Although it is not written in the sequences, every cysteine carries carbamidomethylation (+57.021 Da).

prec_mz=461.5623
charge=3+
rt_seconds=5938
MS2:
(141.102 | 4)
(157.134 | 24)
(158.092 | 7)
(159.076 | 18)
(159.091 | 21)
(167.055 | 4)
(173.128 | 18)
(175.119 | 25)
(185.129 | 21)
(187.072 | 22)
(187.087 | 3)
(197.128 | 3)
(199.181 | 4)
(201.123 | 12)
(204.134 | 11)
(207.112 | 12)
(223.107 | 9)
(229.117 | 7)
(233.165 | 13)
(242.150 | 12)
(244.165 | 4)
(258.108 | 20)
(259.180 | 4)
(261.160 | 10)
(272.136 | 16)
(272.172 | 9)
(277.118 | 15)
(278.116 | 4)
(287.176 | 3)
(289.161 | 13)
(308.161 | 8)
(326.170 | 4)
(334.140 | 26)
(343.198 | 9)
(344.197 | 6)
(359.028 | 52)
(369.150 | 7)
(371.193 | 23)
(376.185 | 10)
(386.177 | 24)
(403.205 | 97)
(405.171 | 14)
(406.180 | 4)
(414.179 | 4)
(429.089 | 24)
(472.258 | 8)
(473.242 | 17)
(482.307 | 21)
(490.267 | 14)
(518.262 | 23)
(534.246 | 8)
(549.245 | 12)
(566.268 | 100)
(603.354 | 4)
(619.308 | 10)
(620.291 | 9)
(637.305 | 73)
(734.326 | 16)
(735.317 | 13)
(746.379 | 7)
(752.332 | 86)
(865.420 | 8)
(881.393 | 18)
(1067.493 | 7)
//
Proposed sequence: LAGEFLDAYNNR 99%
Modified residues: none
Monoisotopic mass: 1381.6626 Da
Mass error: +1.8 ppm
Protein match: Small ribosomal subunit protein uS7 (rpsG, Q6MJ12)
Residues: 121-132
Measured neutral mass: 1381.665 Da
Order not shown by the fragments: L1-A2
Matched peaks:
a2: 157.134
y1-NH3: 158.092
internal GE-CO: 159.076
y1: 175.119
b2: 185.129
internal GE: 187.072
internal LD-CO: 201.123
internal LD: 229.117
internal FL-CO: 233.165
b3: 242.150
internal AGE: 258.108
internal FL: 261.160
y2-NH3: 272.136
internal EF: 277.118
internal YN: 278.116
y2: 289.161
internal GEF: 334.140
a4: 343.198
b4: 371.193
internal FLD: 376.185
y3-NH3: 386.177
y3: 403.205
a5: 490.267
b5: 518.262
y4-NH3: 549.245
y4: 566.268
y5: 637.305
y6-H2O: 734.326
b7: 746.379
y6: 752.332
y7: 865.420

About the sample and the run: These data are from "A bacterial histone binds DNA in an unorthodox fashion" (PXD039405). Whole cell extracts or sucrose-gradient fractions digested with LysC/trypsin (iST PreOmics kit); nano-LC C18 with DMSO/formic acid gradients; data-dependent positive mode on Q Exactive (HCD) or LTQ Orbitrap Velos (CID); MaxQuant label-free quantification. Conditions of this sample: organism: Bdellovibrio bacteriovorus; material: cells; extract: whole cell extract; method: Q Exactive, HCD, 120 min gradient. Digestion enzyme: trypsin. The method of fragmentation was HCD.